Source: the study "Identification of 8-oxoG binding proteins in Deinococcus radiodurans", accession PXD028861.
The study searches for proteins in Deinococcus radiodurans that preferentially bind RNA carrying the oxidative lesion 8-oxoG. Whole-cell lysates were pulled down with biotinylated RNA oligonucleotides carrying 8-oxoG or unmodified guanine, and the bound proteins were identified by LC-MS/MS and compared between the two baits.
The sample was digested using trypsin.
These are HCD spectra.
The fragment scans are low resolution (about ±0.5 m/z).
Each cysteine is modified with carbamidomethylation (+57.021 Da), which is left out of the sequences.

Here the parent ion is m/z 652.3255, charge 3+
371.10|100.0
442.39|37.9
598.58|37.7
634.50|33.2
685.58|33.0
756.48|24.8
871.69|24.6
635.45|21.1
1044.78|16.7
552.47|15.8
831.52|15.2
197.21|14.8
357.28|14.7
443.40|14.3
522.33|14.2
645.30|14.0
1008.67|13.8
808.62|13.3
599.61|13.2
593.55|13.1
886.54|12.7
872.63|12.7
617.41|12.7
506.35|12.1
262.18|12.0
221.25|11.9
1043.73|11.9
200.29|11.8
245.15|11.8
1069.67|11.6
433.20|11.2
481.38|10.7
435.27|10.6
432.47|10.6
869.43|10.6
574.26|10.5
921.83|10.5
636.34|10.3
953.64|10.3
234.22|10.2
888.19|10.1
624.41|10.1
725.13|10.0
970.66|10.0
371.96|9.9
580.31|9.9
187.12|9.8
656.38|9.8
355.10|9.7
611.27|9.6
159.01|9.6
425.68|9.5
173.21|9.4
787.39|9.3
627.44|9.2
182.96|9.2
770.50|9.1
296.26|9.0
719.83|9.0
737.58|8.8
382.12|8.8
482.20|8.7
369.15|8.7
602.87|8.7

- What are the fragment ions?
  y(4) (442.39); y(6) +GV (598.58); y(7) +S (685.58); y(8) +A (756.48); y(9) +D (871.69); y(10) +V (970.66); y(11) +V (1069.67); b(6) (787.39); b(7) +V (886.54); b(6)-NH3 (770.50); y(4)+i (443.40); y(6)+i (599.61); y(9)+i (872.63)

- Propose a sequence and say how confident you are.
  #1 NDEQNWVVVDASGVPLGR (confidence 99%)

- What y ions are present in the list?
  y4, y6, y7, y8, y9, y10 and y11.